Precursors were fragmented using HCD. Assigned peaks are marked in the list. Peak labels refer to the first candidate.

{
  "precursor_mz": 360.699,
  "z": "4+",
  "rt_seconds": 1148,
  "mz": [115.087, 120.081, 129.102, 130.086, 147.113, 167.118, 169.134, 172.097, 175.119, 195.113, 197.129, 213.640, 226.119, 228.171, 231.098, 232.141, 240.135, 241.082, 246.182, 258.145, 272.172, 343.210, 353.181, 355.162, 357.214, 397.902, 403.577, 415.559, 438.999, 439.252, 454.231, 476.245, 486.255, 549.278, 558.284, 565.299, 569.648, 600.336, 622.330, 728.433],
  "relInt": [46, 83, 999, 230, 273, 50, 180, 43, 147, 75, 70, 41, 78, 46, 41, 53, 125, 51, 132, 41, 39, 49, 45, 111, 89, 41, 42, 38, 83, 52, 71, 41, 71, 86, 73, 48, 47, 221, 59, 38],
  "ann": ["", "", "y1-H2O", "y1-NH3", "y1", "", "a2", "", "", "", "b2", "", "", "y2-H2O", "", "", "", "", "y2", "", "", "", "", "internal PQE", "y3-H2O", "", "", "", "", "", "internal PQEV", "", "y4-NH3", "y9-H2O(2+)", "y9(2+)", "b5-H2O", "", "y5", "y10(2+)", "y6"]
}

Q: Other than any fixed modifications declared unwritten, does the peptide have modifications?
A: No, none.

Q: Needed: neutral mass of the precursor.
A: 1438.767 Da, from (m/z − 1.00728) × 4.

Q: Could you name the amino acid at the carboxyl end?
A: The residue is lysine (K).

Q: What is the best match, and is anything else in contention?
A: PVKEEEKPQEVK [0.99]

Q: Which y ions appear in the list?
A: y1, y2, y5, y6, y9 and y10.

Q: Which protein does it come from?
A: Neurofilament heavy polypeptide (NEFH, P12036), residues 823 to 834.

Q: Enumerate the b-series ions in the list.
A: b2.

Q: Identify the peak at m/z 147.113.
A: The peak at m/z 147.113 belongs to y1, i.e. the last residue (K), charge 1+.